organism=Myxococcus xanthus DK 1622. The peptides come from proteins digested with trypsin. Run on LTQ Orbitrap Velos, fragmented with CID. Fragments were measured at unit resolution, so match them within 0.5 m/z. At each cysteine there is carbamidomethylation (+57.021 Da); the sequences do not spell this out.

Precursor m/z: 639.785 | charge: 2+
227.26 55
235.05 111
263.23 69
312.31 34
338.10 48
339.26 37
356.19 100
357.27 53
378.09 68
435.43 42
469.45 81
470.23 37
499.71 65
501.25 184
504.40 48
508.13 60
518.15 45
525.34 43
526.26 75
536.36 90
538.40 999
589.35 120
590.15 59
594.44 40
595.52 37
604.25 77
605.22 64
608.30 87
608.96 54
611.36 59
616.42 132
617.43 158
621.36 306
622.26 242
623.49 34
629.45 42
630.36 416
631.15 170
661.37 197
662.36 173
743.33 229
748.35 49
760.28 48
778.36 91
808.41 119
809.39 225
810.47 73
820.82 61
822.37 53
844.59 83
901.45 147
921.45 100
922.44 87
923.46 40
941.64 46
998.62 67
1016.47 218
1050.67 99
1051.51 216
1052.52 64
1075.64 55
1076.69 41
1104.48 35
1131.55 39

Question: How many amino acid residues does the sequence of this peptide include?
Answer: 10 residues long.

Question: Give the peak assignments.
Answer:
235.05 a2+
263.23 b2+
338.10 y2+
378.09 b3+
501.25 y3+
518.15 b5-H2O+
630.36 y4+
743.33 y5+
760.28 b7-H2O+
778.36 b7+
844.59 y6+
901.45 y7+
1016.47 y8+
1104.48 b9+

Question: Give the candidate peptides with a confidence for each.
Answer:
1. DFDGTLEYYR (confidence 0.99)

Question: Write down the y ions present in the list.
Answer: y2, y3, y4, y5, y6, y7 and y8.

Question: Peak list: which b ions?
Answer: b2, b3, b7 and b9.

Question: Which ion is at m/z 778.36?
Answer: m/z 778.36 is identified as b7+, representing the first 7 residues (DFDGTLE), charge 1+.

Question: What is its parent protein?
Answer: Uncharacterized protein (MXAN_2674, Q1D8Y2), residues 57 to 66.